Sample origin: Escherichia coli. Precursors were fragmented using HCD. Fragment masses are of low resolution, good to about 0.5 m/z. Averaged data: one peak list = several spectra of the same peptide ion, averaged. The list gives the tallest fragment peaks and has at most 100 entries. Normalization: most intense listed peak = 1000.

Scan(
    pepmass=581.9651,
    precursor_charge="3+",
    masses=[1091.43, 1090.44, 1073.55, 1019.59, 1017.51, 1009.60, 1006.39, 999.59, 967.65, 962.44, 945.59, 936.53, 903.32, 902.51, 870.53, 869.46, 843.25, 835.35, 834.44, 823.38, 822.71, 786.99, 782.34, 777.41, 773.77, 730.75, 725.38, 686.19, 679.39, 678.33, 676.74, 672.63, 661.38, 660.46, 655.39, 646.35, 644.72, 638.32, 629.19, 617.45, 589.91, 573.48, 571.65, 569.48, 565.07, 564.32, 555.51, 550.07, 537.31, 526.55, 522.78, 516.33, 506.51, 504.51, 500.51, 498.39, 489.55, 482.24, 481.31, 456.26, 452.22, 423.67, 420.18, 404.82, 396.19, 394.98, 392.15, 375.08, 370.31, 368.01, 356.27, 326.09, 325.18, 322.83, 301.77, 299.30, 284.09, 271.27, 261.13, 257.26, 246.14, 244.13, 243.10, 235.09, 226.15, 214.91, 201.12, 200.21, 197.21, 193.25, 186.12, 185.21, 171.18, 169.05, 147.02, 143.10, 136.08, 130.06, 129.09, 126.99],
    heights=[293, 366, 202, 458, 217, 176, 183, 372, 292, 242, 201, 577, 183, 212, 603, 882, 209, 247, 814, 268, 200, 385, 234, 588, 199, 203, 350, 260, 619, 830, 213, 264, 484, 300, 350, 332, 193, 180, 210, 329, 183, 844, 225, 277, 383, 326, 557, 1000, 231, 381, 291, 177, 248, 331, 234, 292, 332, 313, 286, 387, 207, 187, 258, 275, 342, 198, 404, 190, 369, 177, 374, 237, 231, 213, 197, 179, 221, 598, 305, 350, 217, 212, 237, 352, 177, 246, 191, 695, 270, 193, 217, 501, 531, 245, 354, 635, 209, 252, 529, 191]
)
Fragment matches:
| m/z | ion |
|---|---|
| 129.09 | y1-H2O |
| 143.10 | b2 |
| 147.02 | y1 |
| 200.21 | b3 |
| 243.10 | y2-H2O or a4 |
| 261.13 | y2 |
| 271.27 | b4 |
| 370.31 | b5 |
| 392.15 | y3 |
| 498.39 | b7 |
| 550.07 | y5 |
| 678.33 | y6 |
| 725.38 | b10 |
| 777.41 | y7 |
| 782.34 | b11 |
| 834.44 | y8 |
| 835.35 | y8 isotope |
| 962.44 | y9 |
| 967.65 | b13 |
| 1019.59 | y10 |
| 1090.44 | y11 |
| 1091.43 | y11 isotope |
Call: AAGAVAGGVAGQGVQSAMNK, probability 99%
Modifications: none
Calculated monoisotopic mass: 1742.8734 Da